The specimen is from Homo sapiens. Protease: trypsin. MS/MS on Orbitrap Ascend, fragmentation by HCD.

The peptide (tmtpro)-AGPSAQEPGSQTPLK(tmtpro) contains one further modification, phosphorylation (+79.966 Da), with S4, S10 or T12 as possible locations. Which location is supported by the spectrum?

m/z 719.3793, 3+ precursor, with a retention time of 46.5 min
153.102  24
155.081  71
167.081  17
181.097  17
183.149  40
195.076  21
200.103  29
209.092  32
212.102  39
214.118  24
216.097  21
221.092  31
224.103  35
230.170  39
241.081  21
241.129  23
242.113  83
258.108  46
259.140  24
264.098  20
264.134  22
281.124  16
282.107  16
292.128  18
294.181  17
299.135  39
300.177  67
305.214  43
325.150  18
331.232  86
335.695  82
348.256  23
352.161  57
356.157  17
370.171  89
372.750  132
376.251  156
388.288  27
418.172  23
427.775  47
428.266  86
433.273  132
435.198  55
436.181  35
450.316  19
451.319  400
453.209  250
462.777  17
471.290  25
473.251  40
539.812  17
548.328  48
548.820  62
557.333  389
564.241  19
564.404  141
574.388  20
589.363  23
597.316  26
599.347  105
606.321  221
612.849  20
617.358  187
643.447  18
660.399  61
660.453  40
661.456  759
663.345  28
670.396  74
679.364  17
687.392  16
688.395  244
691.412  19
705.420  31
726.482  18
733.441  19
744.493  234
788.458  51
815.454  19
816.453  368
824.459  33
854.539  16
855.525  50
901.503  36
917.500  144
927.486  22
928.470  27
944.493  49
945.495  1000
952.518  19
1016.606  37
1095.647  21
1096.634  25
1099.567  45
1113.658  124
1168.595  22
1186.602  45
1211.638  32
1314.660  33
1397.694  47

What is seen for b(10) at 1186.602 and b(11) at 1314.660 fits T12 and does not fit S10. The evidence from b(5) at 688.395, b(6) at 816.453 and b(7) at 945.495 fits T12 and not S4. The modification is located at T12, i.e. (tmtpro)-AGPSAQEPGSQT(ph)PLK(tmtpro).

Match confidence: secure, 99%
Assigned peaks: 451.319: y(1) | 564.404: y(2) | 661.456: y(3) | 331.232: y(3)++ | 1211.638: y(8) | 606.321: y(8)++ | 376.251: b(1) | 433.273: b(2) | 617.358: b(4) | 688.395: b(5) | 816.453: b(6) | 945.495: b(7) | 1099.567: b(9) | 1186.602: b(10) | 1314.660: b(11) | 643.447: y(3)-H2O | 744.493: y(4)-H3PO4 | 824.459: y(4)-H2O | 372.750: y(4)-H3PO4++ | 952.518: y(5)-H2O | 1016.606: y(7)-H3PO4 | 1113.658: y(8)-H3PO4 | 557.333: y(8)-H3PO4++ | 597.316: y(8)-H2O++ | 599.347: b(4)-H2O | 927.486: b(7)-H2O | 928.470: b(7)-NH3 | 1168.595: b(10)-H2O | 1397.694: b(12)-H3PO4 | 348.256: a(1) | 589.363: a(4) | 660.399: a(5) | 788.458: a(6) | 917.500: a(7) | 155.081: internal GP | 200.103: internal AQ | 216.097: internal SQ | 224.103: internal GPS-H2O | 242.113: internal GPS | 258.108: internal QE | 370.171: internal PGSQ | 305.214: whole tag